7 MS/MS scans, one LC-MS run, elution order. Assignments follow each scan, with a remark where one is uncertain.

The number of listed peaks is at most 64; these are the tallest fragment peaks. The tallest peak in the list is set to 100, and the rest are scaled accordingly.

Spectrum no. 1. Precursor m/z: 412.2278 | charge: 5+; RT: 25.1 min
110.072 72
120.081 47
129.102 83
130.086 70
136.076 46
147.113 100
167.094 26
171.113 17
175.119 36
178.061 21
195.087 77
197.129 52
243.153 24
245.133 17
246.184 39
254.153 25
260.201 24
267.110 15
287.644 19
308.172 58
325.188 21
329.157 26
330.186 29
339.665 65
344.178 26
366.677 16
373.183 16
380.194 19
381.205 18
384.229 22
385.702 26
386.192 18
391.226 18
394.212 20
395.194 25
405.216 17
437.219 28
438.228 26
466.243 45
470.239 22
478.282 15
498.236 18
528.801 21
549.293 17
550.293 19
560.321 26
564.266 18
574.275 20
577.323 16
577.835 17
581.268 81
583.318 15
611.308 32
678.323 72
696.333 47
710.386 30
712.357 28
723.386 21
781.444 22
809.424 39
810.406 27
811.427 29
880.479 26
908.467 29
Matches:
  LGHIEHTNPTDRPELVVK isolated at M+2, almost certain
Theoretical neutral mass: 2054.0909 Da
Cleavages seen: 9 of 17
Neutral mass: 2056.103 Da (M+2 peak)
Stretches of unproven order: L1-G2, I4-E5, T7-N8, D11-V16
What each peak is: y1 (147.113), y1-H2O (129.102), Imm-H (110.072), y1-NH3 (130.086), b3 (308.172), int PTDRPE (696.333), y2 (246.184), y14-NH3++ (809.424), b6++ (344.178), b7-H2O++ (385.702), int PTDR (470.239), y9++ (528.801), b5 (550.293), int HIE (380.194), b2 (171.113), y10++ (577.323), int TDR (373.183), y8++ (478.282), y15+++ (583.318)

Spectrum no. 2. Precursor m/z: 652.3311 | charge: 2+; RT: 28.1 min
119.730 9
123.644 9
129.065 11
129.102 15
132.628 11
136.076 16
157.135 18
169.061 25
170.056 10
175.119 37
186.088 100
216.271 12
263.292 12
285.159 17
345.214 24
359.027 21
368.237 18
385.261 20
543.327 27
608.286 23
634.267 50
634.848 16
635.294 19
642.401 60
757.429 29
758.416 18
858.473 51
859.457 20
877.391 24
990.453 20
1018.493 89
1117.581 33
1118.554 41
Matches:
  GQVC[Carbamidomethyl]TDVGTPIR isolated at M+1, almost certain
Theoretical neutral mass: 1301.6398 Da
Cleavages seen: 8 of 11
Neutral mass: 1302.648 Da (M+1 peak)
Stretches of unproven order: G1-Q2, G8-T9, P10-I11
What each peak is: b2 (186.088), y9 (1018.493), y6 (642.401), y8 (858.473), y1 (175.119), y10 (1117.581), y7 (757.429), y5 (543.327), b2-NH3 (169.061), y3 (385.261), y3-NH3 (368.237), b3 (285.159)

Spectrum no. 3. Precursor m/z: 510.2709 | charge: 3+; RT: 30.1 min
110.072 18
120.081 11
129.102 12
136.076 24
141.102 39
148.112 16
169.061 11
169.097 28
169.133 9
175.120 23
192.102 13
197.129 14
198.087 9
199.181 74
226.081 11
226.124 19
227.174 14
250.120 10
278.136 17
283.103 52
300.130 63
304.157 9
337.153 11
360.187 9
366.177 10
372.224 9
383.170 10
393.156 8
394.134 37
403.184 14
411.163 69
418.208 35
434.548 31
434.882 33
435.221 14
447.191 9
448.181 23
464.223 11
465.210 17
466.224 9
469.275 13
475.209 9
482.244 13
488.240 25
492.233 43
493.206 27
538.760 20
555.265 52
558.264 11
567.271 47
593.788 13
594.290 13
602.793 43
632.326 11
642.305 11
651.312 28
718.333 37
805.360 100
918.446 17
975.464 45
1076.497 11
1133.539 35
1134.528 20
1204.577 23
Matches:
  LIPAGTGLSYHNER isolated at M+1, almost certain
Theoretical neutral mass: 1526.7841 Da
Cleavages seen: 12 of 13
Neutral mass: 1527.791 Da (M+1 peak)
Stretches of unproven order: none
What each peak is: y6 (805.360), a2 (199.181), y4 (555.265), y10++ (567.271), y8 (975.464), y11++ (602.793), int PA-CO (141.102), y5 (718.333), y10 (1133.539), y3 (418.208), y12+++ M+1 (434.882), y12+++ (434.548), y12++ (651.312), int PA (169.097), y8++ (488.240), Imm-Y (136.076), y11 (1204.577), y1 (175.120), y9++ (538.760), Imm-H (110.072), y4++ (278.136), y7 (918.446), y6++ (403.184), b2 (227.174), y11-H2O++ M+1 (594.290), y11-H2O++ (593.788), y9 (1076.497), y12-H2O++ (642.305), y10-H2O++ (558.264), y2 (304.157)

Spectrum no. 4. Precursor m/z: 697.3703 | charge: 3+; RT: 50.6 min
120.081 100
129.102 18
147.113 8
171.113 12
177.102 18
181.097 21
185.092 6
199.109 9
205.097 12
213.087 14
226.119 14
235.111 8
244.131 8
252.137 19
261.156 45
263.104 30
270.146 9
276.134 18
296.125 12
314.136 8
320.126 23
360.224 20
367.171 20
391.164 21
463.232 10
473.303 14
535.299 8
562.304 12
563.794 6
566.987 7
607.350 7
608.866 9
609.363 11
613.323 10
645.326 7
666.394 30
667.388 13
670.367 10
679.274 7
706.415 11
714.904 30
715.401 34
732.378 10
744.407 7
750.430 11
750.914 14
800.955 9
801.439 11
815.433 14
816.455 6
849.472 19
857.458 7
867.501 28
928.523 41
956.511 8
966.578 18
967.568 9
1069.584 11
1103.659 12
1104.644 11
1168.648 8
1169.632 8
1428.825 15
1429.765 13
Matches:
  AGFDPTAPDLHVGHTVLVNK isolated at M+2, almost certain
Theoretical neutral mass: 2087.0800 Da
Cleavages seen: 12 of 19
Neutral mass: 2089.089 Da (M+2 peak)
Stretches of unproven order: A1-F3, P8-D9, L10-H11, G13-V16
What each peak is: Imm-F (120.081), y2 (261.156), y13++ M+1 (715.401), y13++ (714.904), y8 (867.501), int GFD (320.126), b4 (391.164), y3 (360.224), int PTA-H2O (252.137), y16++ (849.472), y1-H2O (129.102), b3 (276.134), y9 (966.578), y4 (473.303), int DPT-H2O (296.125), int PDLHV (562.304), y14++ (750.430), y11++ M+1 (609.363), int PDLH (463.232), y11++ (608.866), y15++ (800.955), int PTA (270.146), y1 (147.113), y2-NH3 (244.131), int DPT (314.136)

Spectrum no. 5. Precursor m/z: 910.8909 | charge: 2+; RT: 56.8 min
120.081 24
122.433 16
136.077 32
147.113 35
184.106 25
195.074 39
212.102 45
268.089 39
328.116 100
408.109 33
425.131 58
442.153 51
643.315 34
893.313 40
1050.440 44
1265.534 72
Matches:
  NPDDISQDEYGEFYK isolated at M+1, highly likely
Theoretical neutral mass: 1818.7584 Da
Cleavages seen: 6 of 14
Neutral mass: 1819.767 Da (M+1 peak)
Stretches of unproven order: N1-P2, S6-Q7, D8-Y10, G11-Y14
What each peak is: int PDD (328.116), y10 (1265.534), b4-NH3 (425.131), b4 (442.153), b2 (212.102), y8 (1050.440), b2-NH3 (195.074), y1 (147.113), y5 (643.315), Imm-Y (136.077), a2 (184.106), Imm-F (120.081)

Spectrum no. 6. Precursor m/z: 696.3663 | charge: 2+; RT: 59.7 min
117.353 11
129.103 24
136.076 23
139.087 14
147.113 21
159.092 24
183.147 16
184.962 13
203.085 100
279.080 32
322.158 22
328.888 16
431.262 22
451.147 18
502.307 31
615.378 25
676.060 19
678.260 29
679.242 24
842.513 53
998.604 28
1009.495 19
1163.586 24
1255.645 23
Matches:
  M[Oxidation]MNGVNILANAVK isolated at M+1, about even
  MM[Oxidation]NGVNILANAVK isolated at M+1, less likely
Neutral mass: 1390.718 Da (M+1 peak)
What each peak is (top candidate): y8 (842.513), b2 (279.080), y5 (502.307), y10 (998.604), y6 (615.378), y1-H2O (129.103), y4 (431.262), y1 (147.113)

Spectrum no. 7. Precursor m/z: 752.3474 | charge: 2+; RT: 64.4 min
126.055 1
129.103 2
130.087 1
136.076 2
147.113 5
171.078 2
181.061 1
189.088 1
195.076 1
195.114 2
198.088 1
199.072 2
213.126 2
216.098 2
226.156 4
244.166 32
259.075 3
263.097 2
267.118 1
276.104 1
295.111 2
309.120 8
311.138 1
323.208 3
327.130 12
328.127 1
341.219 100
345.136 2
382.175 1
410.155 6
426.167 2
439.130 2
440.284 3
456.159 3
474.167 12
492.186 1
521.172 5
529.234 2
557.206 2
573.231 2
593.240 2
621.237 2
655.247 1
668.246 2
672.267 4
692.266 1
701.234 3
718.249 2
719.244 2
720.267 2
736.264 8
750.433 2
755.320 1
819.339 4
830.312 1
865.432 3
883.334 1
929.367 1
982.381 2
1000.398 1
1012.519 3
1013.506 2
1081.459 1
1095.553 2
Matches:
  QSQ[Deamidated]M[Oxidation]FDFYVPPK, more likely than not
  Q[Deamidated]SQM[Oxidation]FDFYVPPK, less likely
Neutral mass: 1502.680 Da
What each peak is (top candidate): y3 (341.219), y2 (244.166), b3-H2O (327.130), b4-H2O (474.167), b6-H2O (736.264), y1 (147.113), y2-H2O (226.156), y7 (865.432), y4 (440.284), y8 (1012.519), y3-H2O (323.208), int PP (195.114), int M[Oxidation]FDF (557.206), int M[Oxidation]F (295.111), y6 (750.433), b5-H2O (621.237), int DFY (426.167), b3 (345.136), b2-NH3 (199.072), int FDFY (573.231), b2 (216.098), Imm-Y (136.076), y9-CH4SO (1095.553), y1-H2O (129.103), b7-H2O (883.334), b8-CH4SO (1000.398), b2-H2O (198.088), int M[Oxidation]F-CO (267.118), int FY (311.138), y1-NH3 (130.087)

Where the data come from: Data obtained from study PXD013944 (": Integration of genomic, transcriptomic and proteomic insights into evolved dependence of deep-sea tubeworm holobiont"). The sample: organism: Paraescarpia echinospica with endosymbiont; material: trophosome; setting: deep-sea cold seep. The protease used was trypsin. The spectra were recorded on LTQ Orbitrap.